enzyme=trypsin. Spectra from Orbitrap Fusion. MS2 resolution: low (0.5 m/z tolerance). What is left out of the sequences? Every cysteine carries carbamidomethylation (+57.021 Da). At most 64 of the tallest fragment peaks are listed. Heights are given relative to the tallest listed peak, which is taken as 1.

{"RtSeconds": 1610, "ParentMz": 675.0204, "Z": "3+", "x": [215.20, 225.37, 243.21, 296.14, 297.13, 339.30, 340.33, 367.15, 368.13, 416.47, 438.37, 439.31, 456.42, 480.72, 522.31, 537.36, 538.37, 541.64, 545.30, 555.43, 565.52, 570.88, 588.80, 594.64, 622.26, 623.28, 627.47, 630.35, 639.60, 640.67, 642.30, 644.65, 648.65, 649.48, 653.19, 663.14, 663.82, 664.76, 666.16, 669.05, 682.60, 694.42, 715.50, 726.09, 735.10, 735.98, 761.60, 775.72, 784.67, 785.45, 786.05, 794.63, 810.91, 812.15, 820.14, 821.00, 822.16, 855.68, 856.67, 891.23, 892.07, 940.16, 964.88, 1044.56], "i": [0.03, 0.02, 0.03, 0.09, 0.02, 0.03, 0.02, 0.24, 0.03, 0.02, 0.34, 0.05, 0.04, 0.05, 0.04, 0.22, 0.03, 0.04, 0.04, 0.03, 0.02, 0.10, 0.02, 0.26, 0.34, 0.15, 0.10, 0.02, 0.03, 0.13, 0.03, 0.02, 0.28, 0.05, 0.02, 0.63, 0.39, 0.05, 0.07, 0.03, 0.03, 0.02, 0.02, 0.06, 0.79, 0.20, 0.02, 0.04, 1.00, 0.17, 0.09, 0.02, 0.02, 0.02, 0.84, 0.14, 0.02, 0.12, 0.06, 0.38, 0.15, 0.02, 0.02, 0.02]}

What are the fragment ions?
522.31,y(11)²⁺
627.47,y(13)²⁺
735.10,y(15)²⁺
784.67,y(16)²⁺
820.14,y(17)²⁺
855.68,y(18)²⁺
570.88,y(18)³⁺
891.23,y(19)²⁺
594.64,y(19)³⁺
243.21,b(2)
456.42,b(5)
555.43,b(6)
296.14,b(3)-H2O
367.15,b(4)-H2O
438.37,b(5)-H2O
537.36,b(6)-H2O
215.20,a(2)
368.13,b(4)-H2O 13C
439.31,b(5)-H2O 13C
538.37,b(6)-H2O 13C

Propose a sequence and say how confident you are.
EIAAAVNTPLVLHGGSSSGDK (prob. 99%)

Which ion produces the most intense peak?
m/z 784.67, ion y(16)²⁺, the last 16 residues (VNTPLVLHGGSSSGDK), charge 2+.